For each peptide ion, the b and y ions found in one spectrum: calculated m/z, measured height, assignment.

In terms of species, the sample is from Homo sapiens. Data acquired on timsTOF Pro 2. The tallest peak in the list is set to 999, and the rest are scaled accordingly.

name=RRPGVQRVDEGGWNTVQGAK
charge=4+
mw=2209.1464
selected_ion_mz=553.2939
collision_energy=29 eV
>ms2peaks
275.171(999) y_3; 403.230(465) y_4; 502.298(301) y_5; 532.807(756) b_9++; 597.329(100) b_10++;
603.346(518) y_6; 654.350(645) b_12++; 717.389(693) y_7; 747.390(571) b_13++; 758.879(449) y_14++;
804.411(333) b_14++; 822.908(608) y_15++; 854.935(423) b_15++; 903.468(412) y_8; 904.469(460) b_16++;
949.479(507) y_18++; 960.490(312) y_9; 968.498(423) b_17++; 997.009(507) b_18++; 1027.530(137) y_19++;
1146.554(291) y_11; 1261.581(243) y_12
END

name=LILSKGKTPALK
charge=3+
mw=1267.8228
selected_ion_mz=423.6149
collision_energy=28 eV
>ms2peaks
214.647(462) y_4++; 260.197(262) y_2; 329.218(262) y_6++; 331.234(286) y_3; 421.777(572) y_8++;
427.292(355) b_4; 428.287(238) y_4; 465.293(999) y_9++; 505.324(417) b_10++; 521.835(851) y_10++;
529.334(589) y_5; 578.377(362) y_11++; 657.429(207) y_6; 714.451(379) y_7; 842.546(355) y_8;
929.578(348) y_9; 1009.640(83) b_10; 1042.662(262) y_10
END

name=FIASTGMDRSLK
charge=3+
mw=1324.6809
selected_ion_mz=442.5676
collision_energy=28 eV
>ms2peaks
403.713(771) y_7++; 419.229(452) b_4; 454.237(537) y_8++; 497.753(872) y_9++; 503.330(494) y_4;
533.271(999) y_10++; 618.357(707) y_5; 749.397(213) y_6; 806.419(213) y_7; 907.467(494) y_8;
994.499(319) y_9; 1065.536(282) y_10
END

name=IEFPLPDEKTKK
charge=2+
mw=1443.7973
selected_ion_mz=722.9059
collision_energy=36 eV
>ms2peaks
243.134(559) b_2; 275.208(534) y_2; 376.255(403) y_3; 390.202(999) b_3; 487.255(335) b_4;
504.350(377) y_4; 600.339(727) b_5; 845.473(800) y_7; 958.557(507) y_8; 1055.609(528) y_9;
1202.678(382) y_10; 1331.721(439) y_11
END